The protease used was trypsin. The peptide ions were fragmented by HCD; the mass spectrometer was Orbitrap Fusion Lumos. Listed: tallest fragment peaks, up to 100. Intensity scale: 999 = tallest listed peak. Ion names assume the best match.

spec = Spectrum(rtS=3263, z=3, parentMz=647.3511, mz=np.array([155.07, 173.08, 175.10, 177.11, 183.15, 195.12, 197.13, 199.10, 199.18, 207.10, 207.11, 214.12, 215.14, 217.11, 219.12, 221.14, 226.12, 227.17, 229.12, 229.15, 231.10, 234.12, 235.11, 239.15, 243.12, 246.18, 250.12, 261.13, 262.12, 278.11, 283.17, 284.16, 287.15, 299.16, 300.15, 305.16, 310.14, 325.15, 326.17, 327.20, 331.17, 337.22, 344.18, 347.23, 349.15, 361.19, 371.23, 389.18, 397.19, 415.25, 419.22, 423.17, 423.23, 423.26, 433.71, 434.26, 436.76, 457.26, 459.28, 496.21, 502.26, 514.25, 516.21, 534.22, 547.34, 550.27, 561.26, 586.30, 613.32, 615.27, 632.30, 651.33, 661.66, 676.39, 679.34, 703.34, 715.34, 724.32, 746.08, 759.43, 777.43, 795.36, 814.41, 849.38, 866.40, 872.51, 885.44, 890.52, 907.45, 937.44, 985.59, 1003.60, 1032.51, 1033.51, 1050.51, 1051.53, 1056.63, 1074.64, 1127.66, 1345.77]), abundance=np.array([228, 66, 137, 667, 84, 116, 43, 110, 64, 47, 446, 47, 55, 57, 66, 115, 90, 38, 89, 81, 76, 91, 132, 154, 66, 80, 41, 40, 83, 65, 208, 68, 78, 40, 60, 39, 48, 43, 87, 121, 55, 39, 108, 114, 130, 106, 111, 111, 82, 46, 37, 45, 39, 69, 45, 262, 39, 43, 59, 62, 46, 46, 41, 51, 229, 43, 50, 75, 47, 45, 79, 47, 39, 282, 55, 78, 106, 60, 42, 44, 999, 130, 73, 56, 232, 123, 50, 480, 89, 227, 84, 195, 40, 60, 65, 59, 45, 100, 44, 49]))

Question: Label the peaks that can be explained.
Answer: 197.13: internal-LT-H2O; 199.18: internal-LL-CO; 207.11: a2; 214.12: internal-AAA; 215.14: internal-LT; 227.17: internal-LL; 229.12: internal-VE; 229.15: y2-NH3; 231.10: internal-TE; 234.12: internal-NF-CO; 235.11: b2; 246.18: y2; 250.12: internal-YN-CO; 262.12: internal-NF; 278.11: internal-YN; 300.15: internal-VEA; 326.17: internal-LTE-H2O; 327.20: internal-AAAL; 344.18: internal-LTE; 347.23: y3; 349.15: b3; 361.19: internal-NFV; 434.26: y4; 436.76: y8-H2O++; 457.26: internal-LLTE; 496.21: b4; 547.34: y5; 676.39: y6; 724.32: b6; 759.43: y7-H2O; 777.43: y7; 795.36: b7; 849.38: b8-NH3; 866.40: b8; 872.51: y8-H2O; 890.52: y8; 937.44: b9; 985.59: y9-H2O; 1003.60: y9; 1032.51: b10-H2O; 1050.51: b10; 1056.63: y10-H2O; 1074.64: y10; 1127.66: y11-H2O

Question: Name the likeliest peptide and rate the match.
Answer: AYNFVEAAALLTELSTVK
Confidence: firm, 99%

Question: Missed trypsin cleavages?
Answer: The peptide contains none.

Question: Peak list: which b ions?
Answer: b2, b3, b4, b6, b7, b8, b9 and b10.

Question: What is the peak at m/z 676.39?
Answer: The annotation at m/z 676.39 is y6, which stands for the last 6 residues (ELSTVK), charge 1+.

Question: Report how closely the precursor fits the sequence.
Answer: The m/z calculates to 647.3507, so the error is +0.6 ppm.